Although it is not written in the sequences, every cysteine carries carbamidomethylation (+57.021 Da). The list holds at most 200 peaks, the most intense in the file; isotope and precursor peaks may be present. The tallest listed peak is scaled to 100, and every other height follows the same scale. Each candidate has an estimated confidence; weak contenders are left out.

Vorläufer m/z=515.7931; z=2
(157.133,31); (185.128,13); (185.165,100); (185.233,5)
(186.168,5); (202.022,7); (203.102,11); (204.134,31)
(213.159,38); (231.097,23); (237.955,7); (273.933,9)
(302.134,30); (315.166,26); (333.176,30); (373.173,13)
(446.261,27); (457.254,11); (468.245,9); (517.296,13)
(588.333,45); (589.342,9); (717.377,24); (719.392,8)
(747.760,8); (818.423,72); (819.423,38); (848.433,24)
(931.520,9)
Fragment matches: 157.133 -> internal-AI-CO, 185.128 -> internal-AI, 185.165 -> a2, 186.168 -> a2 iso1, 203.102 -> internal-TE-CO, 204.134 -> y2, 213.159 -> b2, 231.097 -> internal-TE, 302.134 -> internal-TEA, 315.166 -> y3-H2O, 333.176 -> y3, 373.173 -> internal-TEAA, 446.261 -> y4, 457.254 -> y9-H2O 2+, 588.333 -> y6, 589.342 -> y6 iso1, 717.377 -> y7, 818.423 -> y8, 819.423 -> y8 iso1
Shortlist:
- VLTEAAIEGK	confident
Modified residues: none | Formula: C45H79N11O16 | Share of listed intensity explained: 85% | Precursor neutral mass: 1029.572 Da

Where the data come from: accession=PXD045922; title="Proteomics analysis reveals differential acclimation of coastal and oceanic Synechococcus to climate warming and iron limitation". Sample details: organism: Synechococcus sp; material: cells; medium: Aquil synthetic seawater. Protease used: trypsin. Instrument of acquisition: Q Exactive.